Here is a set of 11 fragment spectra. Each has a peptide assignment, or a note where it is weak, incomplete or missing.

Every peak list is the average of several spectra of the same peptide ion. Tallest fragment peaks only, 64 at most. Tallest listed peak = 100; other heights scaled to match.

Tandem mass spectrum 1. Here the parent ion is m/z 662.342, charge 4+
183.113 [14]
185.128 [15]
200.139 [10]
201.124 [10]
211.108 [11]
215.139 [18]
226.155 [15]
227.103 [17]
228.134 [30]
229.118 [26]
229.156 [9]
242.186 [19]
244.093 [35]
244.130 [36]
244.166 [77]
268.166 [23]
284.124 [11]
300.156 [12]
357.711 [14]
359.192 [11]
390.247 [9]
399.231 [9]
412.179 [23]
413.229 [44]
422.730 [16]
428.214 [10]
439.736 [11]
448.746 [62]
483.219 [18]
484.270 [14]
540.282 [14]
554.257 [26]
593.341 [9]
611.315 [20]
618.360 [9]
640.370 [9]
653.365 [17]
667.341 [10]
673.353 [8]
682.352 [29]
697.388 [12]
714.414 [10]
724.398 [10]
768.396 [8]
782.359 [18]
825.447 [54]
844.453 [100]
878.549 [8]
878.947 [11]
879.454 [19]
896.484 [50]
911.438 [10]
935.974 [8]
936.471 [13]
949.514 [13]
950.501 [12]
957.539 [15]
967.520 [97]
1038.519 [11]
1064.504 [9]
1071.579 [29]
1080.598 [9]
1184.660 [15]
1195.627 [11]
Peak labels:
| m/z | ion |
|---|---|
| 967.520 | b10 |
| 244.166 | y2 |
| 448.746 | b9++ |
| 825.447 | b8 |
| 896.484 | b9 |
| 413.229 | b8++ |
| 244.093 | int DQ |
| 229.118 | int LD |
| 554.257 | int PEGQAA |
| 412.179 | int PEGQ |
| 268.166 | b3-H2O |
| 879.454 | b9-NH3 |
| 242.186 | int LK |
| 483.219 | int PEGQA |
| 215.139 | int TL |
| 227.103 | int PE |
| 185.128 | int AL |
| 226.155 | y2-H2O |
| 183.113 | int LS-H2O |
| 949.514 | b10-H2O |
| 950.501 | b10-NH3 |
| 697.388 | b7 |
| 300.156 | int ALD |
| 1195.627 | b12 |
| 359.192 | y3 |
| 439.736 | b9-H2O++ |
| 284.124 | int PEG |
| 201.124 | int LS |
| 428.214 | int ALDQ |
| 1080.598 | b11 |
| 640.370 | b6 |
Best match: ATLKPEGQAALDQLYSQLSN(mmts)LDPK
Conf.: good, 90%
Not ruled out: -
Calculated mass: 2645.3371 Da; Bond coverage: 9 of 23; From protein: Outer membrane protein A (ompA, P0A910); Species: Escherichia coli

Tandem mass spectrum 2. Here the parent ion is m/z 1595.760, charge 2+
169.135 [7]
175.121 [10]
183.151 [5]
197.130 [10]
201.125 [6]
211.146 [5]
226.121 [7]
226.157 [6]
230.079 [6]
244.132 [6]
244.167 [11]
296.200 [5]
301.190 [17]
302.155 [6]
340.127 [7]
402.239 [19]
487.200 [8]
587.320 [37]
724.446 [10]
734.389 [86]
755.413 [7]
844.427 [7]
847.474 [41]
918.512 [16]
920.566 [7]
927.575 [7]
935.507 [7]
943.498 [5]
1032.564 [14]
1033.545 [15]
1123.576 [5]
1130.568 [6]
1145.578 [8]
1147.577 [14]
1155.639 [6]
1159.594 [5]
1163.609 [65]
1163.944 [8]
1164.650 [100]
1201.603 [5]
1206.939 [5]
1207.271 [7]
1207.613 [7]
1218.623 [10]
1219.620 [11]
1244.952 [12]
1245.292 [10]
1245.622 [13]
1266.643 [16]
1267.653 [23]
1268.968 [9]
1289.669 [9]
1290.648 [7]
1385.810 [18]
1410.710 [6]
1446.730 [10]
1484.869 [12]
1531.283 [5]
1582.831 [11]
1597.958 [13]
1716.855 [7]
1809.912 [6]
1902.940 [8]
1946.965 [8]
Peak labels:
| m/z | ion |
|---|---|
| 734.389 | y7 |
| 847.474 | y8 |
| 587.320 | y6 |
| 402.239 | y4 |
| 301.190 | y3 |
| 918.512 | y9 |
| 1147.577 | y11 |
| 1032.564 | y10 |
| 1219.620 | y12 13C |
| 244.167 | y2 |
| 1218.623 | y12 |
| 1289.669 | y13 |
| 226.157 | y2-H2O |
| 1130.568 | y11-NH3 |
| 1201.603 | y12-NH3 |
Best match: YSIGGGHVLHM(ox)MC(cam)DLTIAADNAIFGQTGPK
Conf.: tentative, 50%
Not ruled out: YSIGGGHVLHMM(ox)C(cam)DLTIAADNAIFGQTGPK [speculative, 35%]
From protein: 1,4-dihydroxy-2-naphthoyl-CoA synthase (menB, P0ABU0); Species: Escherichia coli

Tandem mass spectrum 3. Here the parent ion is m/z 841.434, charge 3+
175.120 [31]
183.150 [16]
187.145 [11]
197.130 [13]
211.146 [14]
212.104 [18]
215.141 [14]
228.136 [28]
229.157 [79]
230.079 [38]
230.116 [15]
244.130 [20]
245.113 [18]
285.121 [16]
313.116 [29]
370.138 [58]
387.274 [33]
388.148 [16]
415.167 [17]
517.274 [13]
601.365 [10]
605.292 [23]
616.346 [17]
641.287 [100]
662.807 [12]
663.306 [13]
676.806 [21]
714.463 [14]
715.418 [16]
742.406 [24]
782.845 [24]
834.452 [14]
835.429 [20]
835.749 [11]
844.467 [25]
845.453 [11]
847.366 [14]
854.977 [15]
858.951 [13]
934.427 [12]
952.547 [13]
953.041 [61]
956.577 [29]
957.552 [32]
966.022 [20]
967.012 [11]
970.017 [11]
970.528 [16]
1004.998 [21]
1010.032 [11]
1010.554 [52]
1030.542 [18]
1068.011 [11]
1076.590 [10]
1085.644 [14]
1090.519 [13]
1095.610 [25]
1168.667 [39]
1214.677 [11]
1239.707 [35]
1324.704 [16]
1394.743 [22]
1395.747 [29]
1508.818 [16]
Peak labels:
| m/z | ion |
|---|---|
| 229.157 | y2-NH3 |
| 1395.747 | y13 13C |
| 1394.743 | y13 |
| 835.429 | precursor-H2O+++ |
| 834.452 | y8 |
| 952.547 | y18++ |
| 835.749 | precursor-NH3+++ |
| 845.453 | y16-H2O++ |
Best match: DATGID(mmts)PVSLIAFDKVVMTADAVK
Conf.: tentative, 60%
Not ruled out: -

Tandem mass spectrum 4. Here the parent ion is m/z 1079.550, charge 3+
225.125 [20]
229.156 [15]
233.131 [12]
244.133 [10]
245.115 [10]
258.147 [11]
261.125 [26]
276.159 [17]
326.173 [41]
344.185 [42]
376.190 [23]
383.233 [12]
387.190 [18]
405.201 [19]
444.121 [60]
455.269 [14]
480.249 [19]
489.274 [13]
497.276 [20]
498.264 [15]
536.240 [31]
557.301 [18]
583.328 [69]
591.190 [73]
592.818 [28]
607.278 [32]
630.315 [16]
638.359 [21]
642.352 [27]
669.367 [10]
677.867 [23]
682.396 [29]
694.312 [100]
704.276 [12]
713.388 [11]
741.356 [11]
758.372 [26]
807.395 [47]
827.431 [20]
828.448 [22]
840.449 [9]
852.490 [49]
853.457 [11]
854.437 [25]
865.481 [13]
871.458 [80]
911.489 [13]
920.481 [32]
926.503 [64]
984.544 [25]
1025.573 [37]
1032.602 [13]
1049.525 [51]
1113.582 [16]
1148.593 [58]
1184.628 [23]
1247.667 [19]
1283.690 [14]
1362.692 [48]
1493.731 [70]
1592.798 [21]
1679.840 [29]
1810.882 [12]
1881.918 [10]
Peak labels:
| m/z | ion |
|---|---|
| 694.312 | y6 |
| 1493.731 | y13 |
| 1148.593 | y10 |
| 1049.525 | y9 |
| 1362.692 | y12 |
| 807.395 | y7 |
| 607.278 | y5 |
| 920.481 | y8 |
| 536.240 | y4 |
| 1679.840 | y15 |
| 1592.798 | y14 |
| 405.201 | y3 |
| 1247.667 | y11 |
| 387.190 | y3-H2O |
| 276.159 | y2 |
| 1810.882 | y16 |
| 258.147 | y2-H2O |
| 669.367 | b12-H2O++ |
| 1881.918 | y17 |
Best match: SITK(hib)DQIIEAVAAMSVMDVVELISAMEEK
Conf.: firm, 99%
Not ruled out: -
Calculated mass: 3235.6278 Da; Bond coverage: 16 of 28; From protein: Large ribosomal subunit protein bL12 (rplL, P0A7K2); Species: Escherichia coli

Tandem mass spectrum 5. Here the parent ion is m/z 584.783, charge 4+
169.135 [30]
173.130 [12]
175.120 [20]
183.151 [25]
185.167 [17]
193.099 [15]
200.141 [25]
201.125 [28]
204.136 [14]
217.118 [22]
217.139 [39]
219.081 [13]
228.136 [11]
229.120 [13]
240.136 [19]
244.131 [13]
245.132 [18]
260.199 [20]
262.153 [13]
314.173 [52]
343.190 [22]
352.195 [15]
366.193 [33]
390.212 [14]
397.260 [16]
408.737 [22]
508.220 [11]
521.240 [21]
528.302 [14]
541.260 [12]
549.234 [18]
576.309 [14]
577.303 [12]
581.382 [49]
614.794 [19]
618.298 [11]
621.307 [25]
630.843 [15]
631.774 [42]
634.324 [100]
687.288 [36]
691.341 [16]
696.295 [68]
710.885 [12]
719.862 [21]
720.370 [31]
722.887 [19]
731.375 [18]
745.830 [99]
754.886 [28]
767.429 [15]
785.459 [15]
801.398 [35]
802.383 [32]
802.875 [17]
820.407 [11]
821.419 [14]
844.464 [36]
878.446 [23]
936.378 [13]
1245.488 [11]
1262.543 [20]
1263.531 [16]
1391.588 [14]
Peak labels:
| m/z | ion |
|---|---|
| 634.324 | b6 |
| 844.464 | b8 |
| 801.398 | y7 |
| 366.193 | b7++ |
| 260.199 | y2 |
| 731.375 | b7 |
| 397.260 | y3 |
| 528.302 | y4 |
| 577.303 | b5 |
Best match: IKGYDGPIVECEKCGSEMHLK
Conf.: good, 90%
Not ruled out: -
Calculated mass: 2335.1011 Da; Bond coverage: 8 of 20; From protein: DNA topoisomerase 1 (topA, P06612); Species: Escherichia coli

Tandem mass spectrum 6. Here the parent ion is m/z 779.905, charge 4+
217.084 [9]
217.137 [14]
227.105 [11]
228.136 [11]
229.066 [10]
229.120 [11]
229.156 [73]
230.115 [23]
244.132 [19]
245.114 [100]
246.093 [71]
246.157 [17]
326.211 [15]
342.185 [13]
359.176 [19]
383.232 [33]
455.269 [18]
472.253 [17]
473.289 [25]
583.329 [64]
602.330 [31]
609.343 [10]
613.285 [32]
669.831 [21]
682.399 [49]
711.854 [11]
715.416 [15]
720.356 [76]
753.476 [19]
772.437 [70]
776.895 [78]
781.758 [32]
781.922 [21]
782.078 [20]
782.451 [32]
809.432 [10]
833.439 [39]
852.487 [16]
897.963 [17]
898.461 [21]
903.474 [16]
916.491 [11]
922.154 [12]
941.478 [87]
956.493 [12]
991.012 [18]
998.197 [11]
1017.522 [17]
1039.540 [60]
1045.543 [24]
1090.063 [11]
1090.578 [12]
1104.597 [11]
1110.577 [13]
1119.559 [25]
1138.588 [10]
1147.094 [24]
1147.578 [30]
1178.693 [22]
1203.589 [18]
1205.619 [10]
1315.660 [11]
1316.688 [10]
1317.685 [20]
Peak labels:
| m/z | ion |
|---|---|
| 246.093 | b2 |
| 772.437 | y7 |
| 1039.540 | precursor+++ |
| 602.330 | y5 |
| 473.289 | y4 |
| 1045.543 | b9 |
| 359.176 | b3 |
| 455.269 | y4-H2O |
| 1203.589 | y11 |
| 1017.522 | y9 |
| 246.157 | y2 |
| 903.474 | y8 |
| 715.416 | y6 |
| 229.066 | b2-NH3 |
Best match: MNLTELKNTP(ox)VSELITLGENMGLENLAR
Conf.: good, 85%
Not ruled out: -
Calculated mass: 3115.5893 Da; Bond coverage: 11 of 27; From protein: Transcription termination factor Rho (rho, P0AG30); Species: Escherichia coli

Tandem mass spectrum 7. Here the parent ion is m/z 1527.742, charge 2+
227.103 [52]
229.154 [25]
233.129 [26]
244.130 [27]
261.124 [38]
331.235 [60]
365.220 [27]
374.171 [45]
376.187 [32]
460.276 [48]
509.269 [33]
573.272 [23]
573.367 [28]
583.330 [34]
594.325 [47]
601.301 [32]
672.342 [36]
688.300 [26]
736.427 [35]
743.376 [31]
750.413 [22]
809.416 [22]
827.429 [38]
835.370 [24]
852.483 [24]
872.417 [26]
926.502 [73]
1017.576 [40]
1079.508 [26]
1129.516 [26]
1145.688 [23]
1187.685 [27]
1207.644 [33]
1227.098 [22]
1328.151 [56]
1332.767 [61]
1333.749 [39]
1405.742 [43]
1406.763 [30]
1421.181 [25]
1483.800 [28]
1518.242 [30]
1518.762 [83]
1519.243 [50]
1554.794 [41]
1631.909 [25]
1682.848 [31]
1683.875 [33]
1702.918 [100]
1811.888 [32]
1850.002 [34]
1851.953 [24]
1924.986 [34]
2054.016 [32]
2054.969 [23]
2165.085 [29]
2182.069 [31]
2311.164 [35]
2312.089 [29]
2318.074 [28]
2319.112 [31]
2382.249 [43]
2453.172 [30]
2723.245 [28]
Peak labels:
| m/z | ion |
|---|---|
| 1518.762 | precursor-H2O++ |
| 331.235 | y3 |
| 1519.243 | precursor-NH3++ |
| 460.276 | y4 |
| 1554.794 | y12 |
| 672.342 | b7 |
| 736.427 | y6 |
| 1924.986 | y15 |
| 1683.875 | y13 13C |
| 1207.644 | y9 |
| 2054.016 | y16 |
| 601.301 | b6 |
| 1811.888 | y14 |
| 743.376 | b8 |
| 1682.848 | y13 |
| 2312.089 | y18 |
| 2165.085 | y17-H2O |
| 573.367 | y5 |
| 872.417 | b9 |
Best match: VLADMAAAEQ(deam)ELEQAFERWEYLEALK
Conf.: good, 95%
Not ruled out: VLADMAAAEQELEQ(deam)AFERWEYLEALK [speculative, 5%]
Calculated mass: 3053.4692 Da; Bond coverage: 14 of 25; From protein: ATP-binding protein Uup (uup, P43672); Species: Escherichia coli

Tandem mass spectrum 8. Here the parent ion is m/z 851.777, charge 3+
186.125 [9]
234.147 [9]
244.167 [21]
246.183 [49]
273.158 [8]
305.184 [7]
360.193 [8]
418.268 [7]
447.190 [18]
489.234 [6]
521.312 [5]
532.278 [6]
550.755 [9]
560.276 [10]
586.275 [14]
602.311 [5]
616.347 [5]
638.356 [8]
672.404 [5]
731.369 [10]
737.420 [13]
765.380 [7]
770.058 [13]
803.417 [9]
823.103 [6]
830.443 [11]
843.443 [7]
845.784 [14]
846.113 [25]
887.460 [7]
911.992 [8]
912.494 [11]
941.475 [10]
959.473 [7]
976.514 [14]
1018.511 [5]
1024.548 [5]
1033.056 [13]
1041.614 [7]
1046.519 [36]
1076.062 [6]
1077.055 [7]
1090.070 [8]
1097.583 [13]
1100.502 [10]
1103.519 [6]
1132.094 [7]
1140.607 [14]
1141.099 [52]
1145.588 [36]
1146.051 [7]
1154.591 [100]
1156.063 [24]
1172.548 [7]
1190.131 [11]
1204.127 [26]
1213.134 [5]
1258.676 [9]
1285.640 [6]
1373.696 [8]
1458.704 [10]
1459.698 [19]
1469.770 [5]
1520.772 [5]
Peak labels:
| m/z | ion |
|---|---|
| 1154.591 | b21++ |
| 1141.099 | y20++ |
| 246.183 | y2 |
| 1145.588 | b21-H2O++ |
| 1204.127 | b22++ |
| 846.113 | precursor-NH3+++ |
| 845.784 | precursor-H2O+++ |
| 976.514 | y17++ |
| 1033.056 | y18++ |
| 1097.583 | y19++ |
| 912.494 | y16++ 13C |
| 1100.502 | b10 |
| 941.475 | b17++ |
| 731.369 | b7 |
| 550.755 | b10++ |
| 186.125 | int GK |
| 273.158 | b3 |
| 911.992 | y16++ |
| 360.193 | b4 |
| 1090.070 | b20++ |
| 1132.094 | y20-H2O++ |
| 1041.614 | y9 |
| 1146.051 | b21-NH3++ |
| 489.234 | b5 |
| 602.311 | b6 |
| 672.404 | y6 |
| 521.312 | y9++ |
Best match: SGKSELEAFEVALENVRPTVEVK + a sodium ion in place of a proton (+21.982 Da) (site open)
Conf.: firm, 99%
Not ruled out: -
From protein: Small ribosomal subunit protein uS7 (rpsG, P02359); Species: Escherichia coli

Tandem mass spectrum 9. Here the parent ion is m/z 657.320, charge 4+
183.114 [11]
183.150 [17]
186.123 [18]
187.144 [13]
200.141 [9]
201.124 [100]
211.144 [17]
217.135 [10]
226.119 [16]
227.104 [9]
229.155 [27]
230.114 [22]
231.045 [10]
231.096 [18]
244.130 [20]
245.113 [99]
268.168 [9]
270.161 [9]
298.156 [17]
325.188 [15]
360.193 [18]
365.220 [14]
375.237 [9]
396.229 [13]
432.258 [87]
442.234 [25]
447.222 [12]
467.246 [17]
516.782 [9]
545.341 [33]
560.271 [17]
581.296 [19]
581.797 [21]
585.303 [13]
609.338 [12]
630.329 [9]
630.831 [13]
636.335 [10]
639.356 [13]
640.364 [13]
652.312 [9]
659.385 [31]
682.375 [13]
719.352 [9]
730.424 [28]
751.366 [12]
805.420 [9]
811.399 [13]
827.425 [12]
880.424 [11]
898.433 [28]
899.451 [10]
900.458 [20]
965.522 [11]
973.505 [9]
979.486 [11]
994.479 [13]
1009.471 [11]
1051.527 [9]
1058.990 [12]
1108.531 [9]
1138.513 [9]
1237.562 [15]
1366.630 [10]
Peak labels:
| m/z | ion |
|---|---|
| 201.124 | a2 |
| 432.258 | y4 |
| 545.341 | y5 |
| 659.385 | y6 |
| 730.424 | y7 |
| 581.797 | b11++ 13C |
| 581.296 | b11++ |
| 1237.562 | y9 |
| 630.831 | b12++ |
| 1058.990 | y17++ |
| 1366.630 | y10 |
| 375.237 | y3 |
| 1138.513 | y8 |
Best match: DLPAITLDGHQVEVC(gsh)ANIGTVR
Conf.: good, 90%
Not ruled out: -
Calculated mass: 2625.2527 Da; Bond coverage: 10 of 21; From protein: Phosphoenolpyruvate-protein phosphotransferase (ptsI, P08839); Species: Escherichia coli

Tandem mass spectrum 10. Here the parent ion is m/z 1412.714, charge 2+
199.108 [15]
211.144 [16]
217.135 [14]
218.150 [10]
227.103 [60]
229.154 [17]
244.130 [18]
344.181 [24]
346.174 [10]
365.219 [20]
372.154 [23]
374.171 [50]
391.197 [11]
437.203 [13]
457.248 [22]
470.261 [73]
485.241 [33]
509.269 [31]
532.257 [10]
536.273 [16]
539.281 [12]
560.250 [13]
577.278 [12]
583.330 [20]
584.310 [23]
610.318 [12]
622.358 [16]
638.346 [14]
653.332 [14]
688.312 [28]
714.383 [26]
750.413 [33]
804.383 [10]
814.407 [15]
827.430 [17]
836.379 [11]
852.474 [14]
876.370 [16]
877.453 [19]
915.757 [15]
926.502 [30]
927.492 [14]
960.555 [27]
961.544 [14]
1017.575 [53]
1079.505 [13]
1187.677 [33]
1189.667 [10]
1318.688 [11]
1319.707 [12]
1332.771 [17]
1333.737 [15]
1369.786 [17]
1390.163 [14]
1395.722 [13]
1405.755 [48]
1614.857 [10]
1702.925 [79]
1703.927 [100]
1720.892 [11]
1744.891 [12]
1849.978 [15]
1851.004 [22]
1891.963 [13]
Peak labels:
| m/z | ion |
|---|---|
| 1703.927 | y17 13C |
| 1702.925 | y17 |
| 1017.575 | y10 |
| 374.171 | int PEF |
| 1405.755 | y14 |
| 750.413 | y7 |
| 1187.677 | y12 |
| 509.269 | y4 |
| 688.312 | int PEFWQ |
| 960.555 | y9 |
| 1851.004 | y18 13C |
| 622.358 | y5 |
| 1849.978 | y18 |
| 961.544 | y9 13C |
| 560.250 | int PEFW |
| 1319.707 | y13 13C |
| 1318.688 | y13 |
| 218.150 | y2 |
| 346.174 | int FPT |
Best match: LM(carb)PEFWQFPTVSMGLGPIGAIYQAK
Conf.: good, 90%
Not ruled out: -
Calculated mass: 2823.4128 Da; Bond coverage: 11 of 24; From protein: Pyruvate dehydrogenase E1 component (aceE, P0AFG8); Species: Escherichia coli

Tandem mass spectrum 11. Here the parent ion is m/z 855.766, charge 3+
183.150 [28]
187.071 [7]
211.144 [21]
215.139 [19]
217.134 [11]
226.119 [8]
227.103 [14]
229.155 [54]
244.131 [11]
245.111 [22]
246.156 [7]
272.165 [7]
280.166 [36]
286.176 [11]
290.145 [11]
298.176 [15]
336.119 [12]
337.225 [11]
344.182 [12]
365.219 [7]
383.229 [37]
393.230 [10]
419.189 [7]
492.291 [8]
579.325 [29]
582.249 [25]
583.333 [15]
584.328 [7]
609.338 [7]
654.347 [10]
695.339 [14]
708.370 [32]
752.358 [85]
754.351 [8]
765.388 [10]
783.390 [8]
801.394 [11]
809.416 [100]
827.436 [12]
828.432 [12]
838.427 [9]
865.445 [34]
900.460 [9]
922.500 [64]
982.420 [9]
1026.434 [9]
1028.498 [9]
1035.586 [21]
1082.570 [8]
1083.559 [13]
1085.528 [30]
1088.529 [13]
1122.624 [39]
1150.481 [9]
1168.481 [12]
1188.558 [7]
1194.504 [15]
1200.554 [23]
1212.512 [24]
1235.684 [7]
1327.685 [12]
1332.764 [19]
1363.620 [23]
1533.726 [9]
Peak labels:
| m/z | ion |
|---|---|
| 809.416 | y7 |
| 922.500 | y8 |
| 1122.624 | y10 |
| 280.166 | int PLS-H2O |
| 865.445 | y16-NH3++ |
| 708.370 | y6 |
| 579.325 | y5 |
| 1035.586 | y9 |
| 1332.764 | y12 |
| 298.176 | int PLS |
| 344.182 | int ITE |
| 393.230 | y3 |
| 492.291 | y4 |
| 272.165 | int SAL |
| 246.156 | y2 |
| 609.338 | y11-H2O++ |
| 1235.684 | y11 |
Best match: W(no2)TSQSALDLGEPLSLITESVFAR
Conf.: firm, 99%
Not ruled out: -
Calculated mass: 2564.2758 Da; Bond coverage: 11 of 22; From protein: 6-phosphogluconate dehydrogenase, decarboxylating (gnd, P00350); Species: Escherichia coli

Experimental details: Sample from Escherichia coli. The peptide ions were fragmented by HCD.